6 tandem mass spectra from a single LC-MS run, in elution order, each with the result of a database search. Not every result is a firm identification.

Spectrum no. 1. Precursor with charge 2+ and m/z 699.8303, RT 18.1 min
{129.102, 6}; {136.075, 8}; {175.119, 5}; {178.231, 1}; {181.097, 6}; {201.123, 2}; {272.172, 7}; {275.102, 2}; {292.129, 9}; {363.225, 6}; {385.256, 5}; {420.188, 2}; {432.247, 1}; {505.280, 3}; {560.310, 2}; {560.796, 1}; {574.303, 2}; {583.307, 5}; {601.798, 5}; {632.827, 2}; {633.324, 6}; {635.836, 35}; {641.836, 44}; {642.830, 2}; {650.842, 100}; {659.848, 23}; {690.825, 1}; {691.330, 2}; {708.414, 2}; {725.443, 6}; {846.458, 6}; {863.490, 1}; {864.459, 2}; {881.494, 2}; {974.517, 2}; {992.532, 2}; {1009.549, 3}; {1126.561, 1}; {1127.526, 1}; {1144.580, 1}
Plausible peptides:
1) YQQSS[Phospho]PSRLPR (confidence 85%)
2) YQQS[Phospho]SPSRLPR (confidence 15%)
Peak annotations, taking the likeliest candidate:
Y immonium: 136.075
y1: 175.119
y2: 272.172
b2-NH3: 275.102
b2: 292.129
y6^2: 363.225
y3: 385.256
b3: 420.188
y9-H3PO4^2: 505.280
prec-H3PO4^2: 650.842
prec-H2O^2: 690.825
prec-H2O^2 13C: 691.330
y6-NH3: 708.414
y6: 725.443
y8-H3PO4: 881.494
y9-H3PO4: 1009.549
b10-H3PO4: 1126.561

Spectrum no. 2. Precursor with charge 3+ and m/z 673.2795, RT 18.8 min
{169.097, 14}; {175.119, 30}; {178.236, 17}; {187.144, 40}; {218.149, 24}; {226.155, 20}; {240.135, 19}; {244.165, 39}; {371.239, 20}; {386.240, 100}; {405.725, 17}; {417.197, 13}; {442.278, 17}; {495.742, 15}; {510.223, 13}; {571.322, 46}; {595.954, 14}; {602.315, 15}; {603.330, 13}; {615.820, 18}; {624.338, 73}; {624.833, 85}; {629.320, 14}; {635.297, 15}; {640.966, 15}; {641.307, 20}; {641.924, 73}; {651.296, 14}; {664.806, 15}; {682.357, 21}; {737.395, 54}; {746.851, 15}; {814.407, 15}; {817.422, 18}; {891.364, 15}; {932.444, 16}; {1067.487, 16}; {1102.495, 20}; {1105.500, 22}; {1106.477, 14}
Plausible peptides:
1) TLRAPS[Phospho]ESS[Phospho]DDQGQPAAK (confidence 45%)
2) TLRAPS[Phospho]ES[Phospho]SDDQGQPAAK (confidence 35%)
3) TLRAPSES[Phospho]S[Phospho]DDQGQPAAK (confidence 10%)
Peak annotations, taking the likeliest candidate:
a2: 187.144
y2: 218.149
int. PAA: 240.135
b3: 371.239
y4: 386.240
b4: 442.278
y6: 571.322
y7-NH3: 682.357
b7-H3PO4: 737.395
y8: 814.407

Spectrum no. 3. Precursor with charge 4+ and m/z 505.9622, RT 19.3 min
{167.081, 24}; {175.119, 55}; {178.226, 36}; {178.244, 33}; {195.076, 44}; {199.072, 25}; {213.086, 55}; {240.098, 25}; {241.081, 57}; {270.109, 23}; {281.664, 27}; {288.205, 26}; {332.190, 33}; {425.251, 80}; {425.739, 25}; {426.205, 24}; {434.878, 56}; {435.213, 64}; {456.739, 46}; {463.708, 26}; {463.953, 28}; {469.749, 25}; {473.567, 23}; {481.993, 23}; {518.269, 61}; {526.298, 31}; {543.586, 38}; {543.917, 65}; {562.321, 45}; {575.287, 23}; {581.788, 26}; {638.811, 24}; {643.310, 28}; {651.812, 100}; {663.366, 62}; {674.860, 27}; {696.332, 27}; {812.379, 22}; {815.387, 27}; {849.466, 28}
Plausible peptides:
1) EEQTDT[Phospho]SDGESVTHHIR (confidence 35%)
2) EEQTDTS[Phospho]DGESVTHHIR (confidence 30%)
3) EEQT[Phospho]DTSDGESVTHHIR (confidence 20%)
Peak annotations, taking the likeliest candidate:
y1: 175.119
b2-H2O: 241.081
y4^2: 281.664
y2: 288.205
y5^2: 332.190
y9^2: 518.269
y4: 562.321
y5: 663.366
y7: 849.466

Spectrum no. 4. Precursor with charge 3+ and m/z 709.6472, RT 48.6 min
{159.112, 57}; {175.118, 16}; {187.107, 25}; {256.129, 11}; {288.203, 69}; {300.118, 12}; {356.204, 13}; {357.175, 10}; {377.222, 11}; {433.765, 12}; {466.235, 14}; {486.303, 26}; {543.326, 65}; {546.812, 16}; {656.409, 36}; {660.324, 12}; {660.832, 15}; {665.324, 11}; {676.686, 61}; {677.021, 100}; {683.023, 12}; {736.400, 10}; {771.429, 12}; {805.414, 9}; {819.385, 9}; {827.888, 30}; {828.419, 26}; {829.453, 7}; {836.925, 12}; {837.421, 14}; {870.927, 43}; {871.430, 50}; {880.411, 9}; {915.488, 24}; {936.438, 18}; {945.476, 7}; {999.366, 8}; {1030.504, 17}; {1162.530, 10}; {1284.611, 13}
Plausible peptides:
1) SVSTPSDAGS[Phospho]QDSGDLGPLTR (confidence 70%)
2) SVSTPS[Phospho]DAGSQDSGDLGPLTR (confidence 15%)
3) SVST[Phospho]PSDAGSQDSGDLGPLTR (confidence 5%)
Peak annotations, taking the likeliest candidate:
a2: 159.112
y1: 175.118
b2: 187.107
b3-H2O: 256.129
int. PSD: 300.118
b4-H2O: 357.175
y4: 486.303
y5: 543.326
y6: 656.409
y7: 771.429
y17-H3PO4^2: 827.888
y9: 915.488
y10: 1030.504
y13-H3PO4: 1284.611

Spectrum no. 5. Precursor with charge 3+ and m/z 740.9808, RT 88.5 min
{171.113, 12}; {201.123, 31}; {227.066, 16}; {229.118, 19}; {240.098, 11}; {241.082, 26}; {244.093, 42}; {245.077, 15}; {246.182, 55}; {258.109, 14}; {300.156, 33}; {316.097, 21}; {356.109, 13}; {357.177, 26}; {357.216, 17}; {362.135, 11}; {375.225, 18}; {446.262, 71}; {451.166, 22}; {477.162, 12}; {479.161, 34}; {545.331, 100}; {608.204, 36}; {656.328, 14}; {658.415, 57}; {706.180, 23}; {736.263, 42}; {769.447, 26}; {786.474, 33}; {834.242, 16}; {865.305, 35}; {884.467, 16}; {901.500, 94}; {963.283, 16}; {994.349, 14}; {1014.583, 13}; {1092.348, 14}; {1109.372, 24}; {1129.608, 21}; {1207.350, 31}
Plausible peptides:
1) MDS[Phospho]YEQEEDIDQIVAEVK (confidence 99%)
Peak annotations:
int. VA: 171.113
int. DI-CO: 201.123
int. ED-H2O: 227.066
int. DI: 229.118
int. EQ-H2O: 240.098
int. DQ: 244.093
int. ED: 245.077
y2: 246.182
int. EQ: 258.109
int. VAE: 300.156
b3-H3PO4: 316.097
int. IDQ: 357.177
y3-H2O: 357.216
y3: 375.225
y4: 446.262
b4-H3PO4: 479.161
y5: 545.331
b5-H3PO4: 608.204
y6: 658.415
b5: 706.180
b6-H3PO4: 736.263
y7-NH3: 769.447
y7: 786.474
b6: 834.242
b7-H3PO4: 865.305
y8-NH3: 884.467
y8: 901.500
b7: 963.283
b8-H3PO4: 994.349
y9: 1014.583
b9-H3PO4: 1109.372
y10: 1129.608
b9: 1207.350

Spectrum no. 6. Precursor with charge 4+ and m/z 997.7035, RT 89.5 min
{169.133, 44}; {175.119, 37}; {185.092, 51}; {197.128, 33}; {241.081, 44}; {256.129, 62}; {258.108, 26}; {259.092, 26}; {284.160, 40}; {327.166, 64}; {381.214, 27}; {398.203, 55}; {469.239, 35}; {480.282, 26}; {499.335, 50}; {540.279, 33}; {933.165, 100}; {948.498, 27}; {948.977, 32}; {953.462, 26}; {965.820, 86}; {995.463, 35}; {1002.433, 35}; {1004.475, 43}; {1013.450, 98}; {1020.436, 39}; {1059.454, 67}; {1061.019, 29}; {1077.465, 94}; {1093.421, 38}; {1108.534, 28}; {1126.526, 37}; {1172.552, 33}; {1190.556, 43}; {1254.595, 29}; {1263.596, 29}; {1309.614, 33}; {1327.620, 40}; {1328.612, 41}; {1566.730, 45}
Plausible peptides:
1) VPSPVSSEDDLQEEEQLEQAIKEHLGPGS[Phospho]SQEMER (confidence 45%)
2) VPSPVSSEDDLQEEEQLEQAIKEHLGPGSS[Phospho]QEMER (confidence 40%)
Peak annotations, taking the likeliest candidate:
a2: 169.133
y1: 175.119
b2: 197.128
b3: 284.160
b4: 381.214
b5: 480.282
y9-H3PO4: 1002.433
y18-H3PO4^2: 1004.475
b10: 1013.450
y10-H3PO4: 1059.454
y19-H3PO4^2: 1061.019
b11: 1126.526
b12: 1254.595
y14-H3PO4: 1566.730

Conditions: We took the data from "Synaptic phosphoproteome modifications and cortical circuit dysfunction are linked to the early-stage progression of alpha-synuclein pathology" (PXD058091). The sample under study is from Mus musculus. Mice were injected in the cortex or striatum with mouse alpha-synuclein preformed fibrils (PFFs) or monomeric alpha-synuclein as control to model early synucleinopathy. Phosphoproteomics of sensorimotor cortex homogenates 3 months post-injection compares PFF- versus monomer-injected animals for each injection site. The sample: strain: C57; material: sensorimotor cortex homogenate; treatment: alpha-synuclein preformed fibrils; time: 3 months post-injection; extract: phosphopeptide enrichment (PolyMAC). The digestion used trypsin. Spectra were recorded on Orbitrap Fusion Lumos using HCD fragmentation.